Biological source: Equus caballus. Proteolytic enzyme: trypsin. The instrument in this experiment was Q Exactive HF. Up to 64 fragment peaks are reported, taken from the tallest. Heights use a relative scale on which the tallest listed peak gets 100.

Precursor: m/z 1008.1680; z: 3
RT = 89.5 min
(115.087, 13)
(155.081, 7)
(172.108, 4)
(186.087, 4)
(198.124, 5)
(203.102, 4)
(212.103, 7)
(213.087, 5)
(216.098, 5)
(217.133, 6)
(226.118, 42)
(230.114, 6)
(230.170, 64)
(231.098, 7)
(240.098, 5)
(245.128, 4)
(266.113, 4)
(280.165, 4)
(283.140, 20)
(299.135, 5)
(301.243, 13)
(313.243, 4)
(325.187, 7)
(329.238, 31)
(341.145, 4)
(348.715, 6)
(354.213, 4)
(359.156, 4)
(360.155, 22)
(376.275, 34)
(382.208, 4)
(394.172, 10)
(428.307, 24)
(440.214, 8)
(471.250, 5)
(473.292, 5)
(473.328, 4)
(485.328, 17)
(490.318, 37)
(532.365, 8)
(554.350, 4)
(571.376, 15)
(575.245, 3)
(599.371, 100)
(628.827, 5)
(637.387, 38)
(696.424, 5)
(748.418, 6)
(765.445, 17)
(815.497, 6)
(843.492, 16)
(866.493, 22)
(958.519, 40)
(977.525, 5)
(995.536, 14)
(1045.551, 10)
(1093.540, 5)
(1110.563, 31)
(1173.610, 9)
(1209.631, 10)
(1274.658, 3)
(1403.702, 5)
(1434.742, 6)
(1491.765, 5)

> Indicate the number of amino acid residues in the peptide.
Residue count: 23.

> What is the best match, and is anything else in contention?
(tmt)-VVGNPFDSQTEQGPQVDETQFNK(tmt)
Estimated confidence: near certain

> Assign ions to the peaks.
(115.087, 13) [?]
(155.081, 7) [int GP]
(172.108, 4) [?]
(186.087, 4) [int QG]
(198.124, 5) [int PQ-CO]
(203.102, 4) [int TE-CO]
(212.103, 7) [int NP]
(213.087, 5) [int TE-H2O]
(216.098, 5) [int SQ]
(217.133, 6) [int PF-CO]
(226.118, 42) [int PQ]
(230.114, 6) [int QT]
(230.170, 64) [intact tag]
(231.098, 7) [int TE]
(240.098, 5) [?]
(245.128, 4) [int PF]
(266.113, 4) [?]
(280.165, 4) [?]
(283.140, 20) [int QGP]
(299.135, 5) [?]
(301.243, 13) [a1]
(313.243, 4) [?]
(325.187, 7) [int PQV]
(329.238, 31) [b1]
(341.145, 4) [int QTE-H2O]
(348.715, 6) [?]
(354.213, 4) [?]
(359.156, 4) [int QTE]
(360.155, 22) [int PFD]
(376.275, 34) [y1]
(382.208, 4) [int GPQV]
(394.172, 10) [?]
(428.307, 24) [b2]
(440.214, 8) [int PQVD]
(471.250, 5) [?]
(473.292, 5) [y2-NH3]
(473.328, 4) [?]
(485.328, 17) [b3]
(490.318, 37) [y2]
(532.365, 8) [?]
(554.350, 4) [?]
(571.376, 15) [a4]
(575.245, 3) [int PFDSQ]
(599.371, 100) [b4]
(628.827, 5) [?]
(637.387, 38) [y3]
(696.424, 5) [b5]
(748.418, 6) [y4-NH3]
(765.445, 17) [y4]
(815.497, 6) [a6]
(843.492, 16) [b6]
(866.493, 22) [y5]
(958.519, 40) [b7]
(977.525, 5) [y6-H2O]
(995.536, 14) [y6]
(1045.551, 10) [b8]
(1093.540, 5) [y7-NH3]
(1110.563, 31) [y7]
(1173.610, 9) [b9]
(1209.631, 10) [y8]
(1274.658, 3) [b10]
(1403.702, 5) [b11]
(1434.742, 6) [y10]
(1491.765, 5) [y11]

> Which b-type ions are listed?
b1, b2, b3, b4, b5, b6, b7, b8, b9, b10 and b11.

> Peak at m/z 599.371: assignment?
m/z: 599.371 | Ion: b4 | Description: the first 4 residues (VVGN), charge 1+

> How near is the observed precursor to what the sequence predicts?
Taking 1008.1768 as the calculated m/z, the error equals -8.7 ppm.

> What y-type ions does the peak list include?
y1, y2, y3, y4, y5, y6, y7, y8, y10 and y11.